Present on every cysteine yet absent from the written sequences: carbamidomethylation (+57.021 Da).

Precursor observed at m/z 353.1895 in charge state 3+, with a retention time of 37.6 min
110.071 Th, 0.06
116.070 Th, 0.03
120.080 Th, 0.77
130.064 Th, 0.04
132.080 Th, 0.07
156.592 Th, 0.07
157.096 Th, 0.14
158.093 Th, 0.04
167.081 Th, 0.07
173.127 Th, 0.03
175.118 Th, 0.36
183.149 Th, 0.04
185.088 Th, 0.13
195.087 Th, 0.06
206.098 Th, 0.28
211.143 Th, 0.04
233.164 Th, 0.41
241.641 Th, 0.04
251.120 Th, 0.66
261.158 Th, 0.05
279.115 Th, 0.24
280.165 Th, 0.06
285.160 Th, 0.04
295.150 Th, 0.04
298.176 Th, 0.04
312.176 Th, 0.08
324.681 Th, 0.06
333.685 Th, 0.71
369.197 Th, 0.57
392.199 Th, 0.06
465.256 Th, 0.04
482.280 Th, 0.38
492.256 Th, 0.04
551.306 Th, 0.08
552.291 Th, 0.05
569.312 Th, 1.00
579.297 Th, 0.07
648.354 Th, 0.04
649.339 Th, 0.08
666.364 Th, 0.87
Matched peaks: 569.312 y5; 666.364 y6; 120.080 immonium F; 333.685 y6++; 251.120 a2; 369.197 y3; 233.164 int FL-CO; 482.280 y4; 175.118 y1; 279.115 b2; 551.306 y5-H2O; 312.176 y2; 649.339 y6-NH3; 156.592 y2++; 392.199 b3; 110.071 immonium H; 195.087 int GH; 280.165 int LPS-H2O; 324.681 y6-H2O++; 552.291 y5-NH3; 261.158 int FL; 158.093 y1-NH3; 648.354 y6-H2O; 183.149 int LP-CO; 492.256 int PSLGH; 465.256 y4-NH3; 295.150 y2-NH3; 298.176 int LPS; 285.160 y5++; 241.641 y4++; 211.143 int LP
Top candidate: MFLPSLGHR
Estimated confidence: 0.99
Modified residues: none; Calculated monoisotopic mass: 1056.5539 Da; Mass error: -6.8 ppm; Matched intensity: 89%; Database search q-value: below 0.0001; From protein: Exosome complex component 10 (EXOSC10, Q01780); Organism: Homo sapiens

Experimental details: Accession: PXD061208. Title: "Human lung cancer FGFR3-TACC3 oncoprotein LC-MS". Species of origin: Homo sapiens. Sample details: strain: A549; material: cell lysate immunoprecipitate; extract: anti-FLAG immunoprecipitation. Digestion of the proteins employed trypsin. The instrument in this experiment was Orbitrap Exploris 480; ions were fragmented by HCD.